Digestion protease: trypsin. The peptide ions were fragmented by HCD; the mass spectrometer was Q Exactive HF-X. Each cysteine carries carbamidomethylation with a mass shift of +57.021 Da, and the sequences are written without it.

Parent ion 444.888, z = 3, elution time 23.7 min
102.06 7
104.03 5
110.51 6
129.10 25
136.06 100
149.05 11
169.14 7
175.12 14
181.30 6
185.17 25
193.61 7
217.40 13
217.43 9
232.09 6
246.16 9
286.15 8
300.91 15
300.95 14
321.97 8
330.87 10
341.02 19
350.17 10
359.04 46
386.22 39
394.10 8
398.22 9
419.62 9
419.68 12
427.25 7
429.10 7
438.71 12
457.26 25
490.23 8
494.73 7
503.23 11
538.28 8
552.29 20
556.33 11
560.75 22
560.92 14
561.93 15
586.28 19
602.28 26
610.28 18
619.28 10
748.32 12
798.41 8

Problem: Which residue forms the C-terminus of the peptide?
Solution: Arginine (R).

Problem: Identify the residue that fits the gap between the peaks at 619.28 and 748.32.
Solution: Gap: 129.04 | Match: glutamate (E) | Residue mass: 129.04

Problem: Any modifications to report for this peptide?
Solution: No modifications to list.

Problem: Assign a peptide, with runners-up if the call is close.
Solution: {"IVDEKEEDEAR": "firm"}

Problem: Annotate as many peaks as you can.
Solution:
| m/z | ion |
|---|---|
| 102.06 | imm. E |
| 175.12 | y1 |
| 185.17 | a2 |
| 246.16 | y2 |
| 438.71 | y7 2+ |
| 490.23 | y4 |
| 503.23 | y8 2+ |
| 560.75 | y9 2+ |
| 610.28 | y10 2+ |
| 619.28 | y5 |
| 748.32 | y6 |

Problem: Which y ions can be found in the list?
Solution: y1, y2, y4, y5, y6, y7, y8, y9 and y10.

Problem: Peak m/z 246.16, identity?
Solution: For m/z 246.16, the assignment is y2: the last 2 residues (AR), charge 1+.

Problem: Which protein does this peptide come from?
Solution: ParB/Sulfiredoxin domain-containing protein (BTBSAS_110072, A0A2X0QEM9, Brochothrix thermosphacta), residues 118 to 128.